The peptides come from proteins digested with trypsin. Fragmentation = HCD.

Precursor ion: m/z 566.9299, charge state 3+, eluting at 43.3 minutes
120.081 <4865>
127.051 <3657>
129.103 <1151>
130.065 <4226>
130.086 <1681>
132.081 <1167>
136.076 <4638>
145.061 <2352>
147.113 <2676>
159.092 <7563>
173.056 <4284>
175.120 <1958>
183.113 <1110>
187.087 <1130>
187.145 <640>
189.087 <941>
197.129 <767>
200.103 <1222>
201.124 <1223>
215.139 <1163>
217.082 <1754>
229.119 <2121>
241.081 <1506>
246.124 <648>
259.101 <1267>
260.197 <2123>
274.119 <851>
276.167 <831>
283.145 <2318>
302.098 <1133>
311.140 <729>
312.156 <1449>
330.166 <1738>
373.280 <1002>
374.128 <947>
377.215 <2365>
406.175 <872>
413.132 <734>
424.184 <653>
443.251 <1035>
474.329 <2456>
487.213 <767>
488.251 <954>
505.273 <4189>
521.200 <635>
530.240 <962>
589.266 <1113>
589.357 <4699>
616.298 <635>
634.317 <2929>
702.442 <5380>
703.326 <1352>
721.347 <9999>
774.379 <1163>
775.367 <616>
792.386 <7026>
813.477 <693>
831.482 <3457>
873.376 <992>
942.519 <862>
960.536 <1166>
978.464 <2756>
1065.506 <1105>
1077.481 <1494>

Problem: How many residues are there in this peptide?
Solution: Number of residues: 15.

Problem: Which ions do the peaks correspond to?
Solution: {"120.081": "imm(F)", "127.051": "int(SG-H2O)", "145.061": "int(SG)", "159.092": "imm(W)", "175.120": "y1+", "189.087": "int(SE-CO)", "201.124": "a2+", "217.082": "int(SE)", "229.119": "b2+", "246.124": "int(SW-CO)", "274.119": "int(SW)", "276.167": "y2+", "377.215": "y3+", "406.175": "int(SGNF)", "487.213": "b5+", "488.251": "y4-NH3+", "505.273": "y4+", "634.317": "y5+", "721.347": "y6+", "774.379": "y7-H2O+", "792.386": "y7+", "978.464": "y8+", "1065.506": "y9+"}

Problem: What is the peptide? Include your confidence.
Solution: LDSGNFSWASEQTTR
Match probability: 0.99

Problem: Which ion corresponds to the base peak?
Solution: Ion y6+ is the peak at m/z 721.347: the last 6 residues (SEQTTR), charge 1+.